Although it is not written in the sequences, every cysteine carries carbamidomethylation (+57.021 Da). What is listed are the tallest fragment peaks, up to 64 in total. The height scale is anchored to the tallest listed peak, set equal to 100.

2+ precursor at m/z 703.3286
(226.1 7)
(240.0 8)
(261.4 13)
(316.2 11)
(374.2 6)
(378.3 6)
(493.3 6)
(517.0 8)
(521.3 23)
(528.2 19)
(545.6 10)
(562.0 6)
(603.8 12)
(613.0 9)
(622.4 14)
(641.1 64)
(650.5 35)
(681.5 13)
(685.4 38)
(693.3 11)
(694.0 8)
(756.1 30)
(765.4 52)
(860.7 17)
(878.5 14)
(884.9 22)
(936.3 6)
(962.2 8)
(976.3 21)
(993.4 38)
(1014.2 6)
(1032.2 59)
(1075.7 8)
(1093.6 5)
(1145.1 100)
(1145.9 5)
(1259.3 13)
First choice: [Gln->pyro-Glu]-QTAEDLDEFLNK (confidence 0.99)
PTMs: cyclisation to pyroglutamate on the N-terminus
Molecular formula: C61H92N14O24
Calculated mass: 1404.6409 Da
Precursor error: +1.2 ppm
Measured neutral mass: 1404.643 Da
Order taken from the database: Q1-A3
Labelled peaks: y2+ at 261.4, y3+ at 374.2, y4+ at 521.3, b5+ at 528.2, y9++ at 562.0, b6+ at 641.1, y5+ at 650.5, b7+ at 756.1, y6+ at 765.4, y7+ at 878.5, y8-NH3+ at 976.3, y8+ at 993.4, b9-H2O+ at 1014.2, b9+ at 1032.2, b11+ at 1259.3

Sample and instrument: The sample analysed here came from Oryza sativa. Sample details: material: undifferentiated cultured cells; extract: tryptic digest; fraction: SCX fraction 2. Protease: trypsin. Analysis was carried out on LTQ Orbitrap. Fragment tolerance: 0.5 m/z.